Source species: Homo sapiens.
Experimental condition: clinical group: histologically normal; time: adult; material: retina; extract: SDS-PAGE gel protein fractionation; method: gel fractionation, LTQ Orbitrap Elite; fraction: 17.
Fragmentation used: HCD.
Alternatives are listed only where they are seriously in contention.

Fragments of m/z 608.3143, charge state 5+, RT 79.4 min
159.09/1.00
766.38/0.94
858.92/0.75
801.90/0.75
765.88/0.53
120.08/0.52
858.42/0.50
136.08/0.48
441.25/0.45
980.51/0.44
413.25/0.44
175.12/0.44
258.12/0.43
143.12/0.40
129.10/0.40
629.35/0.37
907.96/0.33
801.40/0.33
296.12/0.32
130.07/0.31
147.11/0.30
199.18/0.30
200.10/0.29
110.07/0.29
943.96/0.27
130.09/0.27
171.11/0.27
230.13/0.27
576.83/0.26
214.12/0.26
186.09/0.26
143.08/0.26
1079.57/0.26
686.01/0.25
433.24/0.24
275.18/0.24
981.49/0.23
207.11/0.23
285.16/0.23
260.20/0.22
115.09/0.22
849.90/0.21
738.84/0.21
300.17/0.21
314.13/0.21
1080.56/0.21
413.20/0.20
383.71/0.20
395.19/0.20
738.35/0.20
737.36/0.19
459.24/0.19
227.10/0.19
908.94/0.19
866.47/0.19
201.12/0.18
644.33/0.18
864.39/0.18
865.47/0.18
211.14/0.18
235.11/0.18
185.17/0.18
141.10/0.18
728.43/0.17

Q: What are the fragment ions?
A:
y1 175.12
y3 459.24
y3++ 230.13
y5 629.35
y6++ 383.71
y7++ 433.24
y8 980.51
y9 1079.57
y11++ 644.33
y13++ 737.36
y14++ 765.88
y15++ 801.40
y16++ 858.42
y17++ 907.96
b2 143.08
b3 200.10
b6 441.25
y16-NH3++ 849.90
a2 115.09
a6 413.25
internal-GAG 186.09
internal-AVN 285.16
internal-PES-H2O 296.12
internal-PES 314.13
internal-PESV 413.20
Imm-H 110.07
Imm-F 120.08
Imm-W 159.09
y14++ M+1 766.38
y16++ M+1 858.92

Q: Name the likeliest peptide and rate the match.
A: {"AAGAGLPESVIWAVNAGGEAHVDVHGIHFR": "99%"}

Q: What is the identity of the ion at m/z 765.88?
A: It is y14++ at m/z 765.88: the last 14 residues (GGEAHVDVHGIHFR), charge 2+.

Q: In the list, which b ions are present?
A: b2, b3 and b6.